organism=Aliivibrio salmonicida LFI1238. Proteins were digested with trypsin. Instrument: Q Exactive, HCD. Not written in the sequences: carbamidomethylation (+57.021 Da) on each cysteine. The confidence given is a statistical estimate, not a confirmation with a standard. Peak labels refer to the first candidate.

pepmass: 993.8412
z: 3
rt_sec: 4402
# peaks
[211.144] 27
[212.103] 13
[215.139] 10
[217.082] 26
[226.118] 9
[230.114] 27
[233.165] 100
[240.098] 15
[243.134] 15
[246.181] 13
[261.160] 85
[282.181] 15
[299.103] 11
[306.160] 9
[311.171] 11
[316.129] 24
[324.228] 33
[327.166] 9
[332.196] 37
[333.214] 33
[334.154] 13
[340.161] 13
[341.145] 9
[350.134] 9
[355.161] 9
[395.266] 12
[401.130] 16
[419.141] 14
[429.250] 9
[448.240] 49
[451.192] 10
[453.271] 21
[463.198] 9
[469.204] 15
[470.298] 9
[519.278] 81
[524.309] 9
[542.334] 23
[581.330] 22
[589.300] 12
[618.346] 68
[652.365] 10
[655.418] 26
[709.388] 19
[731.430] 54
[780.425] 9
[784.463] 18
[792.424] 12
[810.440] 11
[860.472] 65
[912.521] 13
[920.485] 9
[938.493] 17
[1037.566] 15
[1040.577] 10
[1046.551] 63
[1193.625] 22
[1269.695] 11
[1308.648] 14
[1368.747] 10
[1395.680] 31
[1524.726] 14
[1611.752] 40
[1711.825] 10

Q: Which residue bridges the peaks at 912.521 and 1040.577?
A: It works out to 128.056, which fits glutamine (Q) (residue mass 128.059).

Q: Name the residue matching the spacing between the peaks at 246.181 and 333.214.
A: The spacing of 87.033 matches serine (S), whose residue mass is 87.032.

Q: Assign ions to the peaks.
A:
| m/z | ion |
|---|---|
| 246.181 | y_2 +VK |
| 333.214 | y_3 +S |
| 448.240 | y_4 +D |
| 519.278 | y_5 +A |
| 618.346 | y_6 +V |
| 731.430 | y_7 +I |
| 860.472 | y_8 +E |
| 1046.551 | y_9 +W |
| 1193.625 | y_10 +F |
| 1308.648 | y_11 +D |
| 1395.680 | y_12 +S |
| 1524.726 | y_13 +E |
| 1611.752 | y_14 +S |
| 261.160 | b_2 +FI |
| 332.196 | b_3 +A |
| 429.250 | b_4 +P |
| 542.334 | b_5 +L |
| 655.418 | b_6 +L |
| 784.463 | b_7 +E |
| 912.521 | b_8 +Q |
| 1040.577 | b_9 +Q |
| 1269.695 | b_11 +TQ |
| 1368.747 | b_12 +V |
| 233.165 | a_2 |
| 211.144 | int. PL |
| 212.103 | int. QT-H2O |
| 215.139 | int. LE-CO |
| 217.082 | int. SE |
| 230.114 | int. QT |
| 243.134 | int. LE |
| 282.181 | int. IAP |
| 306.160 | int. FW-CO |
| 316.129 | int. WE |
| 324.228 | int. PLL |
| 334.154 | int. FW |
| 350.134 | int. SDF |
| 395.266 | int. IAPL |
| 419.141 | int. SESD |
| 453.271 | int. PLLE |
| 463.198 | int. FWE |
| 581.330 | int. PLLEQ |
| 709.388 | int. PLLEQQ |

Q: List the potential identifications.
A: FIAPLLEQQTQVSESDFWEIVADSVK (99%)

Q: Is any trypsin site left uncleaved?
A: None were missed.

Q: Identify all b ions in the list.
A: b2, b3, b4, b5, b6, b7, b8, b9, b11 and b12.